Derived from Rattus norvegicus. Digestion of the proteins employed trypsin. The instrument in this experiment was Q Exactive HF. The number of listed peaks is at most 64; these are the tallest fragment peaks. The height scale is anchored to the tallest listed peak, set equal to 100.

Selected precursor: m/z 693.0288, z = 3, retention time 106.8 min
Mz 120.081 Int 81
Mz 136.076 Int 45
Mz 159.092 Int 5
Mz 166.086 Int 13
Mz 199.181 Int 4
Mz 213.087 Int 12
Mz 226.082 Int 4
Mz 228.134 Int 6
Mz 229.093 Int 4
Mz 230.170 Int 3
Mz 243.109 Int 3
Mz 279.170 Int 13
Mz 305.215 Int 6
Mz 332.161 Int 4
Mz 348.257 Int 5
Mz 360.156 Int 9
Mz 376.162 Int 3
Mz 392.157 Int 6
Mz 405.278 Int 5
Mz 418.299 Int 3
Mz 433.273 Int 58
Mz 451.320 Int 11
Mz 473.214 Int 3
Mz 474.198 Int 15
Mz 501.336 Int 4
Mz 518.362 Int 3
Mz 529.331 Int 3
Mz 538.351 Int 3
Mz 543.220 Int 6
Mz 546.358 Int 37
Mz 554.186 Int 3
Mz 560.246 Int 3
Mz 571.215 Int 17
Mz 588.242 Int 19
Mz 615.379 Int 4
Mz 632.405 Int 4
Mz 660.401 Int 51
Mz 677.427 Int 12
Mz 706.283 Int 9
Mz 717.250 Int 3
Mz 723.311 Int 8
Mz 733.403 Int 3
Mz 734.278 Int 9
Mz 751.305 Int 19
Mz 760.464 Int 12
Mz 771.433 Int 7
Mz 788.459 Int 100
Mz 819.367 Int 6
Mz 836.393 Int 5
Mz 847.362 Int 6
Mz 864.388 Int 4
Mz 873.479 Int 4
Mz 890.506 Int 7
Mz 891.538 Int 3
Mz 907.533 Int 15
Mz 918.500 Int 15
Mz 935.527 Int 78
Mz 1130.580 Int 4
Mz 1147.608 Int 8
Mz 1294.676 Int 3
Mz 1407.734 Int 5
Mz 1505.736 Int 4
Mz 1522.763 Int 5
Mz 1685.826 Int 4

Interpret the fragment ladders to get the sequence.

With m/z 693.0288 and charge 3+, the precursor has a neutral mass of 2076.065 Da.

b fragments, read from the N-terminus, starting with one proton (1.007):
b1 433.273: +432.266 = Q with the terminal +304.21
b2 546.358: +113.085 = L/I
b3 660.401: +114.043 = N
b4 788.459: +128.058 = Q
b5 935.527: +147.068 = F
b7 1147.608: +212.081 = a gap consistent with D + P
b8 1294.676: +147.068 = F
b10 1522.763: +228.087 = a gap consistent with M + P, or N + N
b11 1685.826: +163.063 = Y
Remainder from the last b ion to MH+ minus water: 373.24 = an unread stretch

These singly charged ions give only part of the sequence: (tmtpro)-QLNQF[gap 212.081]F[gap 228.087]Y[gap 373.24]. L is written for L/I.

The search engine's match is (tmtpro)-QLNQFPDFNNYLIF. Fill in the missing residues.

Gap 212.081 -> PD (212.080)
Gap 228.087 -> NN (228.086)
Gap 373.24 -> LIF (373.237)
Calculated mass 2076.064 Da; observed 2076.065 Da.

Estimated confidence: 0.99
Marked peaks: 120.08 = imm F, 136.08 = imm Y, 166.09 = y1, 213.09 = internal PD, 228.13 = internal LN, 229.09 = internal NN, 243.11 = internal NQ, 279.17 = y2, 305.22 = tag ion, 360.16 = internal FPD, 376.16 = internal FNN, 392.16 = internal NNY, 405.28 = a1, 433.27 = b1, 474.20 = internal PDFN, 518.36 = a2, 529.33 = b2-NH3, 546.36 = b2, 588.24 = internal PDFNN, 632.41 = a3, 660.40 = b3, 751.31 = internal PDFNNY, 760.46 = a4, 771.43 = b4-NH3, 788.46 = b4, 907.53 = a5, 918.50 = b5-NH3, 935.53 = b5, 1130.58 = b7-NH3, 1147.61 = b7, 1294.68 = b8, 1505.74 = b10-NH3, 1522.76 = b10, 1685.83 = b11